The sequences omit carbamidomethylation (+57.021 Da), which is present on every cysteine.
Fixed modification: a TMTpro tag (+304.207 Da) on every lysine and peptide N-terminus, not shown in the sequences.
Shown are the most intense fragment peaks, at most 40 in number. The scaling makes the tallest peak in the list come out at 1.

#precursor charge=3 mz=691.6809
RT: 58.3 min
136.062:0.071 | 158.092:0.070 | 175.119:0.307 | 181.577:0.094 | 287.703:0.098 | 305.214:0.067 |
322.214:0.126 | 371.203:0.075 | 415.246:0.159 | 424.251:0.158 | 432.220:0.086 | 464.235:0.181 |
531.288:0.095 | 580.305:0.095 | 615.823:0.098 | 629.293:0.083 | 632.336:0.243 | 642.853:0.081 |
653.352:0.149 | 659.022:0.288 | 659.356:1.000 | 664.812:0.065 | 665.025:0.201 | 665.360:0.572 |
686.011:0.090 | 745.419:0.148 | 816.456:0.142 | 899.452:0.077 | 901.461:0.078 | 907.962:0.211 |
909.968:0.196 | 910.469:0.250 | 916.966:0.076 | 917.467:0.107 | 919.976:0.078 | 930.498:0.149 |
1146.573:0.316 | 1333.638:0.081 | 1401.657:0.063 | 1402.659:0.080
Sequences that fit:
1. LRS(ph)ADSENALTVQER	high, 99%
Mods: phosphorylation on S3
Formula: C76[13C]7H143N24[15N]2O33P
Calculated monoisotopic mass: 2072.0224 Da
Mass error: -0.7 ppm
Matched intensity: 47%
Protein: Mitogen-activated protein kinase kinase kinase 3 (Map3k3, Q61084)
Residues: 335-349
Observed mass: 2072.021 Da
Order taken from the database: L1-R2, A4-D5, S6-E7, Q13-E14
Labelled peaks: y1-NH3 = 158.092, y1 = 175.119, b2 2+ = 287.703, intact tag = 305.214, b3-H3PO4 2+ = 322.214, b3 2+ = 371.203, b5-H3PO4 2+ = 415.246, y3 = 432.220, b5 2+ = 464.235, y4 = 531.288, b8-H3PO4 2+ = 580.305, b9-H3PO4 2+ = 615.823, b8 2+ = 629.293, y5 = 632.336, p-H3PO4 3+ = 659.022, b9 2+ = 664.812, p-NH3 3+ = 686.011, y6 = 745.419, y7 = 816.456, y8 = 930.498, y10 = 1146.573, y13-H3PO4 = 1401.657, y13-H3PO4 isotope = 1402.659

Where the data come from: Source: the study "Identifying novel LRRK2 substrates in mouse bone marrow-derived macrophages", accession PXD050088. Sampled organism(s): Mus musculus. Conditions of this sample: material: bone marrow-derived macrophages. The enzyme used for digestion was trypsin. Recorded with HCD fragmentation (instrument: Orbitrap Eclipse).